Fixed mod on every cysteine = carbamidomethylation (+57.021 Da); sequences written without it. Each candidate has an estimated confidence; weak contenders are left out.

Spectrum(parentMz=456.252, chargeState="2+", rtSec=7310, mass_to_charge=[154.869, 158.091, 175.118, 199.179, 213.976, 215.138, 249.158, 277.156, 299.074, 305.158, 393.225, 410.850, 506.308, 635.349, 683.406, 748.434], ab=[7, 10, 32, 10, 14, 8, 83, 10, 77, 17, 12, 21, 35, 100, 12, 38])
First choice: YIELAFR
Confidence: 0.99
Alternatives: nothing close
Elemental formula: C44H66N10O11
Calculated mass: 910.4913 Da
Share of listed intensity explained: 69%
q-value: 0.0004
Residues the ladder does not order: A5-F6
Marked peaks:
  158.091 y1-17
  175.118 y1
  249.158 a2
  277.156 b2
  305.158 y2-17
  393.225 y3
  506.308 y4
  635.349 y5
  748.434 y6

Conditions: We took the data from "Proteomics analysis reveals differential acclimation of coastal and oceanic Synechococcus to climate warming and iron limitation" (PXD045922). The sample: organism: Synechococcus sp; material: cells; medium: Aquil synthetic seawater. Proteins were proteolysed with trypsin. Run on Q Exactive.